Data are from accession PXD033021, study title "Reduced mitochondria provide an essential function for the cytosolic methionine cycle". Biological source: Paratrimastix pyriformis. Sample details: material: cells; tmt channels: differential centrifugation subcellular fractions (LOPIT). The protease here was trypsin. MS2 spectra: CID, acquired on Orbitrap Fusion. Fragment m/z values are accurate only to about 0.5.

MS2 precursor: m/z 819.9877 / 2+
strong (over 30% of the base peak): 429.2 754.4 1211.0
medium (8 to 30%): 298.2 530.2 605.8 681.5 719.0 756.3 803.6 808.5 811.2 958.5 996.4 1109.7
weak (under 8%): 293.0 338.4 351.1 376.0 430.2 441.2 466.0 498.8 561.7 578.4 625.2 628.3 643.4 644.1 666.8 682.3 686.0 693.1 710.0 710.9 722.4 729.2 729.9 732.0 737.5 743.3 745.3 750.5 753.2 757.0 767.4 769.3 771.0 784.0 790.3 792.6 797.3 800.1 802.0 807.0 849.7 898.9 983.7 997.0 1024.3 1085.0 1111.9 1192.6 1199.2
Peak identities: [(429.2, "y4"), (530.2, "y5"), (643.4, "y6"), (790.3, "y7"), (958.5, "y9"), (681.5, "b5"), (849.7, "b7"), (996.4, "b8"), (1109.7, "b9"), (1211.0, "b10"), (1192.6, "b10-H2O"), (750.5, "a6"), (811.2, "precursor-H2O²⁺"), (430.2, "y4 13C"), (682.3, "b5 13C")]
Peptide: (tmt)-LGPALPAFLTPEAL (fairly confident, 90%)
Mods: a TMT 6/10/11-plex tag on the N-terminus | Calculated monoisotopic mass: 1637.9595 Da | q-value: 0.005 | Observed mass: 1637.961 Da | Stretches of unproven order: L1-L5, P6-A7, P11-L14